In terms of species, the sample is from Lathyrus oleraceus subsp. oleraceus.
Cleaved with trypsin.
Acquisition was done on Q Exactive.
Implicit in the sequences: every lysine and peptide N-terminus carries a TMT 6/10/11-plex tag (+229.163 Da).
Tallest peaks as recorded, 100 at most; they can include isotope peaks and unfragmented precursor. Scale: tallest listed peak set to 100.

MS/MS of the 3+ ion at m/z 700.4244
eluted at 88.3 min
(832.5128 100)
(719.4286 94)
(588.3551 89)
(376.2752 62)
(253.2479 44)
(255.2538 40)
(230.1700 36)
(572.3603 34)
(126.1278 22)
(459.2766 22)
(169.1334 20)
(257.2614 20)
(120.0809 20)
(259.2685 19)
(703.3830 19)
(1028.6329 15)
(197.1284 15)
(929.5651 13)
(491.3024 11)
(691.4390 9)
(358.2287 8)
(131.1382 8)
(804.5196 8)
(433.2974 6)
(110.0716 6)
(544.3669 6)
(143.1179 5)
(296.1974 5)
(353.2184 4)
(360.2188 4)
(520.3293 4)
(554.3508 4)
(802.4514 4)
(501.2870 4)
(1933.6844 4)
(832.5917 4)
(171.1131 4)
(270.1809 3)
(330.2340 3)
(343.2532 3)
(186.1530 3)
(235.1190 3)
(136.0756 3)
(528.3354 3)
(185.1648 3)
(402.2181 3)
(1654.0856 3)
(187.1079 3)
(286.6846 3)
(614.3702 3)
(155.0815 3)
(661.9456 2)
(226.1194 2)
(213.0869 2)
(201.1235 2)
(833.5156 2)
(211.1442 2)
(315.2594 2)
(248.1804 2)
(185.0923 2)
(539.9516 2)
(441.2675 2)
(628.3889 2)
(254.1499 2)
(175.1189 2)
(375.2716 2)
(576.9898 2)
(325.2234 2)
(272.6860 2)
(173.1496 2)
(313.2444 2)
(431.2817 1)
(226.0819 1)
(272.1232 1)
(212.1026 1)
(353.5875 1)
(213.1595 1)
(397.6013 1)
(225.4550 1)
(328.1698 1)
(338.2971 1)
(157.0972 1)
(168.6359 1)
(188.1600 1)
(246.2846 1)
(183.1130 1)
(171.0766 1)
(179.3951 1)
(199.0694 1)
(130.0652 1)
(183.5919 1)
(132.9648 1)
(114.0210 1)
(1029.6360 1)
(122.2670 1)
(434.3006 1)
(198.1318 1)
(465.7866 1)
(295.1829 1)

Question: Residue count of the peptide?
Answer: It contains 15 residues.

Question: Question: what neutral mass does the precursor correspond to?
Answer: In daltons, 2098.251, from (m/z − 1.00728) × 3.

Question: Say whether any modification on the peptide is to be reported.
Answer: None.

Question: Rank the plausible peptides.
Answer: QTIFLPVVGLVDPDK
Reliability: 99%

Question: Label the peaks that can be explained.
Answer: 120.0809 imm F | 126.1278 tag reporter | 131.1382 tag reporter | 143.1179 internal-GL-CO | 157.0972 internal-VG | 169.1334 internal-PV-CO | 171.1131 internal-GL | 185.0923 internal-DP-CO | 185.1648 internal-LV-CO | 197.1284 internal-PV | 198.1318 internal-PV iso1 | 211.1442 internal-LP | 213.0869 internal-DP | 213.1595 internal-LV | 230.1700 cleaved tag | 270.1809 internal-VGL | 296.1974 internal-PVV | 330.2340 a1 | 353.2184 internal-PVVG | 358.2287 b1 | 376.2752 y1 | 431.2817 a2 | 441.2675 b2-H2O | 459.2766 b2 | 491.3024 y2 | 544.3669 a3 | 554.3508 b3-H2O | 572.3603 b3 | 588.3551 y3 | 703.3830 y4 | 719.4286 b4 | 802.4514 y5 | 804.5196 a5 | 832.5128 b5 | 833.5156 b5 iso1 | 929.5651 b6 | 1028.6329 b7 | 1029.6360 b7 iso1